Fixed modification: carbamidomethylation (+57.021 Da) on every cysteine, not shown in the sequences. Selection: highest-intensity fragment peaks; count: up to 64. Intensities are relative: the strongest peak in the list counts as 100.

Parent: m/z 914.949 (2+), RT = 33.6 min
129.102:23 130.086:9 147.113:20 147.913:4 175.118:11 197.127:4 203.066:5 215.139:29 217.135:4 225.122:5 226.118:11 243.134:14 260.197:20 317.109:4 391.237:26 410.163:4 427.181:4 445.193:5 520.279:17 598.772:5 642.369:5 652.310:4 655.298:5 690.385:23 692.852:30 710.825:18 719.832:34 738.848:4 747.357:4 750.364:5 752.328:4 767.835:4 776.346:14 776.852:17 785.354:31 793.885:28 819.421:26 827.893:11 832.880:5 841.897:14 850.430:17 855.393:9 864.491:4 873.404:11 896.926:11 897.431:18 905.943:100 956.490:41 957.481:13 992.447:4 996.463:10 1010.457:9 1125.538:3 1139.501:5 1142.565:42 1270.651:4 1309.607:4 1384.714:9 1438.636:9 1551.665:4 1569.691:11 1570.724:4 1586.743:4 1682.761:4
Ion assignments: 129.10 [y(1)-H2O], 130.09 [y(1)-NH3], 147.11 [y(1)], 203.07 [int(SD)], 215.14 [a(2)], 225.12 [b(2)-H2O], 243.13 [b(2)], 260.20 [y(2)], 317.11 [int(SDN)], 391.24 [y(3)], 427.18 [b(4)-H2O], 445.19 [b(4)], 520.28 [y(4)], 598.77 [b(10)²⁺], 690.39 [y(6)], 692.85 [y(11)²⁺], 710.83 [b(12)-H2O²⁺], 719.83 [b(12)²⁺], 750.36 [y(12)²⁺], 776.35 [b(13)-H2O²⁺], 776.85 [b(13)-NH3²⁺], 785.35 [b(13)²⁺], 793.89 [y(13)²⁺], 819.42 [y(7)], 832.88 [b(14)-H2O²⁺], 841.90 [b(14)²⁺], 850.43 [y(14)²⁺], 855.39 [b(7)-H2O], 873.40 [b(7)], 905.94 [precursor-H2O²⁺], 956.49 [y(8)], 992.45 [b(8)-H2O], 1010.46 [b(8)], 1125.54 [y(9)-NH3], 1139.50 [b(9)], 1142.57 [y(9)], 1270.65 [y(10)], 1309.61 [b(11)], 1384.71 [y(11)], 1438.64 [b(12)], 1551.67 [b(13)-H2O], 1569.69 [b(13)], 1586.74 [y(13)], 1682.76 [b(14)]
First choice: ELSDNKWHEGIEMIK [very high]
Mods: none
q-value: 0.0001
Source protein: Ferritin (PSYICH_LOCUS2826, A0A9P0CJ53)
Protein positions: 93-107
Species: Psylliodes chrysocephalus
Precursor neutral mass: 1827.883 Da

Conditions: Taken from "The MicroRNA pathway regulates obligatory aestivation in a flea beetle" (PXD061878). The sample was sourced from Psylliodes chrysocephalus. Proteolysis was carried out with trypsin. The instrument in this experiment was Q Exactive; ions were fragmented by HCD.